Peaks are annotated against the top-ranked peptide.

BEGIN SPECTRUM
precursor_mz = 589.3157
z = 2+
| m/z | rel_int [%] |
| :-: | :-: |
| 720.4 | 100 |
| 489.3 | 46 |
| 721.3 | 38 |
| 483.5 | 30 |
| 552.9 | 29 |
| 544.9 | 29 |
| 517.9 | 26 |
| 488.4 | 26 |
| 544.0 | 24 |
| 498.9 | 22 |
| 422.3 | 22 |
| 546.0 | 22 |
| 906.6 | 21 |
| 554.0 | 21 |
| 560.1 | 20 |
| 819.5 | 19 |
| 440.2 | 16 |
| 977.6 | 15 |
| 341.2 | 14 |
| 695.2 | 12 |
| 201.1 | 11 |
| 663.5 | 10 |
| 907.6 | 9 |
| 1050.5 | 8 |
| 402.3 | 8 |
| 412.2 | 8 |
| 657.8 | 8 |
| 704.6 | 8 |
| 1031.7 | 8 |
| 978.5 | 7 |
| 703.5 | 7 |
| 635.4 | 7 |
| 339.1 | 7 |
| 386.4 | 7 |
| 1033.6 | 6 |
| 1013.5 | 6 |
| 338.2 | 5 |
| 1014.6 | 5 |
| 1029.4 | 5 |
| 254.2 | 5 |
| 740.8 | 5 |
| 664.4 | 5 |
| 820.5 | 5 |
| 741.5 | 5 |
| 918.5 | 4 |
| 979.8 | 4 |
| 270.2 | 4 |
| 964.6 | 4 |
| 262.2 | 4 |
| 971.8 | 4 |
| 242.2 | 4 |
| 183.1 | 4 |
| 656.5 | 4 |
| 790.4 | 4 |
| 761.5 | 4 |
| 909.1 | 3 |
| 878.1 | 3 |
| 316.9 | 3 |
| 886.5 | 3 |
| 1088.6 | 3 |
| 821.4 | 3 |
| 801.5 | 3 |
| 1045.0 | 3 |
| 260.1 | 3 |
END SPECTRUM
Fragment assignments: 260.1 y2 +LK; 663.5 y5 +QM[+15.9949]Q; 720.4 y6 +G; 819.5 y7 +V; 906.6 y8 +S; 977.6 y9 +A; 489.3 y9^2+; 201.1 b2 +VT; 790.4 b8; 918.5 b9 +Q; 1031.7 b10 +L; 703.5 y6-NH3; 801.5 y7-H2O; 254.2 b3-H2O; 341.2 b4-H2O; 440.2 b5-H2O; 1013.5 b10-H2O; 664.4 y5 13C; 721.3 y6 13C; 820.5 y7 13C; 907.6 y8 13C; 978.5 y9 13C
Match: VTASVGQM[+15.9949]QLK - secure
Molecular formula: C49H88N14O17S | Precursor mass error: -0.3 ppm | Share of listed intensity explained: 45% | Cleavages seen: 8 of 10 | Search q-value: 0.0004 | Residues whose order the peaks leave open: V1-T2, Q7-M8

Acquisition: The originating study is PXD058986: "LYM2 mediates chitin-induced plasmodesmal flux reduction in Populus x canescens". Sample: Populus tremula x Populus alba. Experimental condition: strain: INRA 717-1B4; material: leaf; extract: chitin bead affinity pull-down, SDS-PAGE gel slice in-gel tryptic digest. The digesting enzyme was trypsin. Data acquired on LTQ Orbitrap Velos. MS2 resolution: low (0.5 m/z tolerance).